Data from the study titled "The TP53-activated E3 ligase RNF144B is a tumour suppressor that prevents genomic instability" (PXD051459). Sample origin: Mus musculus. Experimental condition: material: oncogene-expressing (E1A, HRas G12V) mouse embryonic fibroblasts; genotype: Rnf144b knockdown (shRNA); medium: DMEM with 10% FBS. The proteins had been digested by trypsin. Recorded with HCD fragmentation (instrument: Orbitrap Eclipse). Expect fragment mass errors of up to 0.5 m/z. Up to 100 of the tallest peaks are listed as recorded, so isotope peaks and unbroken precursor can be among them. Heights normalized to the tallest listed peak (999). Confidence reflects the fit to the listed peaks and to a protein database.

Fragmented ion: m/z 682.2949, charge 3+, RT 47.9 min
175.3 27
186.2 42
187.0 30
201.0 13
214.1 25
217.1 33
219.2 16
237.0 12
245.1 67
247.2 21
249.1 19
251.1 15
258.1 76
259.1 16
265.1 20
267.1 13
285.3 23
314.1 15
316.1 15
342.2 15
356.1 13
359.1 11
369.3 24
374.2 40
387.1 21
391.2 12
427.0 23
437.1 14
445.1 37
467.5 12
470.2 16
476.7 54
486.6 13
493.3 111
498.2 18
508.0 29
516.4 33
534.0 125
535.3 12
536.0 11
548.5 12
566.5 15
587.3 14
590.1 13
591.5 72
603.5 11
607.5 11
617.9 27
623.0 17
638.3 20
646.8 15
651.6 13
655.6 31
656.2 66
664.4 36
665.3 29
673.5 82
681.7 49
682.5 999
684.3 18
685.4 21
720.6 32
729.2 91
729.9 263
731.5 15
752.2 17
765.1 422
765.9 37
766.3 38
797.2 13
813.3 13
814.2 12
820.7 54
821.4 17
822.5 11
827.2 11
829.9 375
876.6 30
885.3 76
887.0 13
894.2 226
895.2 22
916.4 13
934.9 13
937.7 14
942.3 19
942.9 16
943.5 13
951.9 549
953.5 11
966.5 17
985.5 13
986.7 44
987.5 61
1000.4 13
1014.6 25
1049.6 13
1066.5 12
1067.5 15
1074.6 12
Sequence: AADEEAFEDN(+0.98)SEEYIRR (90%)
Mods: deamidation on N10 | Calculated mass: 2043.8658 Da | Mass error: -1.4 ppm | Bonds covered: 9 of 16 | Protein's organism: Mus musculus | Order not fixed by the main ion series: E8-D9, S11-R17
Annotated peaks: y7^2 476.7, y8 +N(+0.98) 1067.5, y8^2 534.0, y10^2 +ED 656.2, y11^2 +F 729.9, y12^2 +A 765.1, y13^2 +E 829.9, y14^2 +E 894.2, y15^2 +D 951.9, y16^2 +A 987.5, b3 +AAD 258.1, b4 +E 387.1, b6 +EA 587.3, y14-18^2 885.3